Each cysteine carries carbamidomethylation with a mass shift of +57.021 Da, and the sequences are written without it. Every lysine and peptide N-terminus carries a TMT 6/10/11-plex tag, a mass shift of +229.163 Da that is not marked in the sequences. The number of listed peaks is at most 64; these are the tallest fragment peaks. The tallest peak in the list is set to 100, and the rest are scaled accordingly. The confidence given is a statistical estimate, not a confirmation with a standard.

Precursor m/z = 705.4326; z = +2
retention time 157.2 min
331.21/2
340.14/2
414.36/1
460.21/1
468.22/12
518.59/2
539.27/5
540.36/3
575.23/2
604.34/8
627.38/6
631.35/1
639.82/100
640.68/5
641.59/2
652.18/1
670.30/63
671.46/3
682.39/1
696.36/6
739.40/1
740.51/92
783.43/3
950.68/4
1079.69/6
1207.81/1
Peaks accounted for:
y3	331.21
b2	414.36
y4	460.21
b9 2+	604.34
b4	627.38
y6	670.30
y6 M+1	671.46
p-H2O 2+	696.36
b5	740.51
y7	783.43
b7	950.68
b8	1079.69
b9	1207.81
Top hit: LANVIPLEQAI (confidence 99%)
Modifications: only the fixed ones
Chemical formula: C62[13C]4H113N14[15N]O18
Precursor neutral mass: 1408.851 Da
Specificity: one end was not made by the enzyme

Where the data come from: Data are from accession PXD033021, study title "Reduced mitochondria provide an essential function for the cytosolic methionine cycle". Origin (species): Paratrimastix pyriformis. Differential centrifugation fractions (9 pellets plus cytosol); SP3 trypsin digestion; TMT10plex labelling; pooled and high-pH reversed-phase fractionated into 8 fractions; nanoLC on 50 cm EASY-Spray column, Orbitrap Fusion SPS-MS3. The sample: material: cells; tmt channels: differential centrifugation subcellular fractions (LOPIT). The peptides come from proteins digested with trypsin. Mass spectrometer Orbitrap Fusion, fragmentation CID. Fragment masses are of low resolution, good to about 0.5 m/z.